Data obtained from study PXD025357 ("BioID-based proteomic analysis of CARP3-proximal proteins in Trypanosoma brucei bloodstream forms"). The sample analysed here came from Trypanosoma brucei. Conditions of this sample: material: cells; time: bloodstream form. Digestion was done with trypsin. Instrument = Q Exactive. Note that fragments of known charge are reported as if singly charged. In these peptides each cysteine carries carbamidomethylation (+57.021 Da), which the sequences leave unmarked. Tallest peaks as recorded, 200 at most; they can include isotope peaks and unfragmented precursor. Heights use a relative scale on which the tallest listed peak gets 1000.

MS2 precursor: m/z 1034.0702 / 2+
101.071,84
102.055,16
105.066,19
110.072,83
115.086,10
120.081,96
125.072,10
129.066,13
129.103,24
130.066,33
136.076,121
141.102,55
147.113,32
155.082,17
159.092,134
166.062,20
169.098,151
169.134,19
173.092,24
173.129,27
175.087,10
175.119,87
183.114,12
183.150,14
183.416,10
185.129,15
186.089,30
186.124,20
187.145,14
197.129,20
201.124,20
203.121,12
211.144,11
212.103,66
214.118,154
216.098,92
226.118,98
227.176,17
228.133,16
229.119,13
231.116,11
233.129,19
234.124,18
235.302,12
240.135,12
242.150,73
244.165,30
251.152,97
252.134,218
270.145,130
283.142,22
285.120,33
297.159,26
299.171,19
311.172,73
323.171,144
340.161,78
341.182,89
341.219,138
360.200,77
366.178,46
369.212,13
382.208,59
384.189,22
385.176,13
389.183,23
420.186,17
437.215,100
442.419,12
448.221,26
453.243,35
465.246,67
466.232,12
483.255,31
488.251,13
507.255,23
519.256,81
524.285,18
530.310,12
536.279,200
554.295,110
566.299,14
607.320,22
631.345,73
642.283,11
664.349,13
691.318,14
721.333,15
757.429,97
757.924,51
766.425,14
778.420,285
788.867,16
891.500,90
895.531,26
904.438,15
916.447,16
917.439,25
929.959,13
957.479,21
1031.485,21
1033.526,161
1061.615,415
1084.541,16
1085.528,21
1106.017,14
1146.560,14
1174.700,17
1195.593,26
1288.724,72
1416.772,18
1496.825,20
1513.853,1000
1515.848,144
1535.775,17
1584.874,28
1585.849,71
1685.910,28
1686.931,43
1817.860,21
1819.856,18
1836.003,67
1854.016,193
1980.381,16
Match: VNPATAPQNIGLIFTGIANR
Chance of being right: 99%
Also possible: none
Chemical formula: C92H151N27O27
Calculated monoisotopic mass: 2066.1273 Da
Precursor mass error: -0.7 ppm
Share of listed intensity explained: 65%
Cleavages seen: 15 of 19
Source protein: Vacuolar protein sorting-associated protein 35 (Tb10.70.5460, Q38C17)
Location: 427-446
Observed mass: 2066.126 Da
Fragment ions:
1513.85,y14
1061.62,y10
778.42,y7
252.13,internal PAT-H2O
536.28,b6-H2O
1854.02,y18
214.12,b2
169.10,internal PA
270.15,internal PAT
554.30,b6
226.12,internal PQ
757.43,y14++
120.08,immonium F
891.50,y8
341.18,internal PATA
175.12,y1
101.07,immonium Q
340.16,internal PQN
360.20,y3
311.17,b3
242.15,internal GIA
631.35,y6
1288.72,y12
1836.00,y18-H2O
465.25,b5-H2O
212.10,internal NP
382.21,b4
141.10,internal PA-CO
757.92,y14++ isotope
453.24,internal PQNI
483.26,b5
186.09,internal AN
1584.87,y15
1685.91,y16
173.09,internal AT
384.19,internal NPAT
283.14,internal NPA
1496.83,y14-NH3
186.12,a2
299.17,internal IAN
1416.77,y13
227.18,internal LI
1174.70,y11
155.08,internal AT-H2O
228.13,internal NI
185.13,internal IA
530.31,y5
466.23,b5-NH3